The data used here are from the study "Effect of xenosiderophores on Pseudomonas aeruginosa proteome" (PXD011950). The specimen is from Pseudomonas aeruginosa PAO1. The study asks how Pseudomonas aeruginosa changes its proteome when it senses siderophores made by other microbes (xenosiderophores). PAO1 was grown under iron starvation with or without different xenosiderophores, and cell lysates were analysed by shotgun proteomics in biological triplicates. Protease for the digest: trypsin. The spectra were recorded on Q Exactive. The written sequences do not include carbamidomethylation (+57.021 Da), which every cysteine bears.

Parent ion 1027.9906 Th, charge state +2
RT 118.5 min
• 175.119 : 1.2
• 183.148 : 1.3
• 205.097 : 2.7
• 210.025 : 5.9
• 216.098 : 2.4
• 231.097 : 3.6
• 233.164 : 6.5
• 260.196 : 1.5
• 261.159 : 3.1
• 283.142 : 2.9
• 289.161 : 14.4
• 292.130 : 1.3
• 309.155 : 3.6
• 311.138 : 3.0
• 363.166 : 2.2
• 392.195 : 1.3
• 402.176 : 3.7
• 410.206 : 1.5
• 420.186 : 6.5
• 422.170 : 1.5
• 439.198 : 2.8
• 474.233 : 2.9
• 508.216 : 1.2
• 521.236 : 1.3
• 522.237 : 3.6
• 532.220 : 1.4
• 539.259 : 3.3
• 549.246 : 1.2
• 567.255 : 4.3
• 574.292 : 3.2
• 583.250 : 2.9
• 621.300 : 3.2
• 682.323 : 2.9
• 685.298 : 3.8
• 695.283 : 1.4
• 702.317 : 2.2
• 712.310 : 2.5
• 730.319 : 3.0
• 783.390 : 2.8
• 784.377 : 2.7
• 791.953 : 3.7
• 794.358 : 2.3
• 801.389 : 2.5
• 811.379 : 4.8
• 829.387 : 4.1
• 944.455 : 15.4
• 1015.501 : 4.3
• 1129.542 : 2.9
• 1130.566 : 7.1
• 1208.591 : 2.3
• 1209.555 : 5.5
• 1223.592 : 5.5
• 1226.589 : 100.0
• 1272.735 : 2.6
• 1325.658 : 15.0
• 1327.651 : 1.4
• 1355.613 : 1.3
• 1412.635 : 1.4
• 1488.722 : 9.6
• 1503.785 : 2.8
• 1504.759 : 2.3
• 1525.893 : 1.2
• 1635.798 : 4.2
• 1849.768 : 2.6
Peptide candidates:
1) FGSQFYVPNAPSWGLDNR (confidence 99%)
Chemical formula: C95H131N25O27
Error: +1.0 ppm
Explained intensity: 72%
Bonds covered: 12 of 17
Precursor neutral mass: 2053.967 Da
Stretches of unproven order: F1-G2, P11-W13, G14-D16
Identified fragments:
| m/z | ion |
|---|---|
| 1226.59 | y11 |
| 944.46 | y8 |
| 1325.66 | y12 |
| 289.16 | y2 |
| 1488.72 | y13 |
| 420.19 | b4 |
| 1209.56 | y11-NH3 |
| 811.38 | b7-H2O |
| 567.26 | b5 |
| 1015.50 | y9 |
| 1635.80 | y14 |
| 829.39 | b7 |
| 402.18 | b4-H2O |
| 539.26 | a5 |
| 574.29 | y5 |
| 311.14 | int. FY |
| 730.32 | b6 |
| 283.14 | int. PNA |
| 1129.54 | y10 |
| 474.23 | int. YVPN |
| 439.20 | int. QFY |
| 205.10 | b2 |
| 712.31 | b6-H2O |
| 801.39 | a7 |
| 216.10 | int. SQ |
| 363.17 | int. SQF |
| 410.21 | int. FYV |
| 292.13 | b3 |
| 392.20 | a4 |
| 549.25 | b5-H2O |
| 175.12 | y1 |